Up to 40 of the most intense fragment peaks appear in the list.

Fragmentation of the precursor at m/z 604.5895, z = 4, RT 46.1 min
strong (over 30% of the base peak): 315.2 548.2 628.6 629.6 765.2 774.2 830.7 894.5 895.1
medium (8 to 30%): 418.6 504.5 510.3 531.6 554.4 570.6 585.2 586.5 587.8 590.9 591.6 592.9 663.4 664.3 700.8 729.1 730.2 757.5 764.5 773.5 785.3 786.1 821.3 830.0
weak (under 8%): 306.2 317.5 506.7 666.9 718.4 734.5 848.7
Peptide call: LTHLNIPLRPSESSLEPLTAAR
Probability correct: 90%
Mods: none; Chemical formula: C106H179N31O33; Theoretical neutral mass: 2414.3282 Da; Precursor error: +0.3 ppm; Cleavages seen: 7 of 21; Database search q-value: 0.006; Species: Chlamydomonas reinhardtii; Precursor neutral mass: 2414.329 Da; Stretches of unproven order: L1-S13, A20-R22
Peak identities: y3 = 317.5; y4 = 418.6; y5 = 531.6; y6 = 628.6; y6 13C = 629.6; b18+++ = 666.9; b19+++ = 700.8; b13++ = 730.2; y7 = 757.5; b14++ = 773.5; b15-H2O++ = 821.3; b15++ = 830.0; b16++ = 894.5

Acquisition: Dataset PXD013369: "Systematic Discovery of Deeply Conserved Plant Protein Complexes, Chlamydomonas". Biological source: Chlamydomonas reinhardtii. Sample conditions: run type: fraction series; material: whole cells; fraction: 50. For digestion, trypsin was used. Precursors were fragmented using CID. MS2 resolution: low (0.5 m/z tolerance).